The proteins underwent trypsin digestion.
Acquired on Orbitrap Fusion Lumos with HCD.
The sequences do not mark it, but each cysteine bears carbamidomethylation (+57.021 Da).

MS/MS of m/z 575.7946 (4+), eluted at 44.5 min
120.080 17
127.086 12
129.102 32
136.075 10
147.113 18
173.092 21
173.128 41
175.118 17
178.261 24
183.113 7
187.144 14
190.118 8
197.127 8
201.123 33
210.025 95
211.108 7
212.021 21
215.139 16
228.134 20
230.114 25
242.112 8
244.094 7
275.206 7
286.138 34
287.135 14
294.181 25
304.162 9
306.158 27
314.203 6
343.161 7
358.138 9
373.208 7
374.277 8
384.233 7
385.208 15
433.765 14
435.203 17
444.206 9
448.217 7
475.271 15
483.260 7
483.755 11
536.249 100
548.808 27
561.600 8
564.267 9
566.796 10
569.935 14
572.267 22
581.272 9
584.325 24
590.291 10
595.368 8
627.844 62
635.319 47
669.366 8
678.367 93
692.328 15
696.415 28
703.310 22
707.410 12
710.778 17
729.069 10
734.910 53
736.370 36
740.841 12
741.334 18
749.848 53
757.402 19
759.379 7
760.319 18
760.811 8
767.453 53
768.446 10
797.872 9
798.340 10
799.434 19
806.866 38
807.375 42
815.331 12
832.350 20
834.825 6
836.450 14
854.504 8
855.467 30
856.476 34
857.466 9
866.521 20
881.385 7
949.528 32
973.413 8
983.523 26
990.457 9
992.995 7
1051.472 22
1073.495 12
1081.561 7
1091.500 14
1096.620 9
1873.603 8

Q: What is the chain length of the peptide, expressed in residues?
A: Residues: 20.

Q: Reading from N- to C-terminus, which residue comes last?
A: K = lysine.

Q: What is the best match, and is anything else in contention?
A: LTNENMEITSALQSEQHVKK (0.99)

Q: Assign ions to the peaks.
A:
y1-H2O: 129.102
y1: 147.113
a2: 187.144
b2-H2O: 197.127
b2: 215.139
y2: 275.206
int(NEN): 358.138
int(ITSA): 373.208
y3: 374.277
y8-H2O 2+: 483.260
y8-NH3 2+: 483.755
y9 2+: 548.808
b5: 572.267
y10 2+: 584.325
y11 2+: 627.844
y12-H2O 2+: 669.366
y12 2+: 678.367
b6: 703.310
y13 2+: 734.910
y6: 768.446
y14 2+: 799.434
b7-NH3: 815.331
b7: 832.350
y7: 855.467
y8: 983.523
y9: 1096.620
Further peaks fit a co-eluting peptide: LNDGFKDEATVTEMR (3+), giving y1 175.118, b2 228.134, y2 306.158, b3 343.161, y3 435.203, y4 536.249, y5 635.319, y6 736.370, b9 990.457, y9 1051.472, b10 1091.500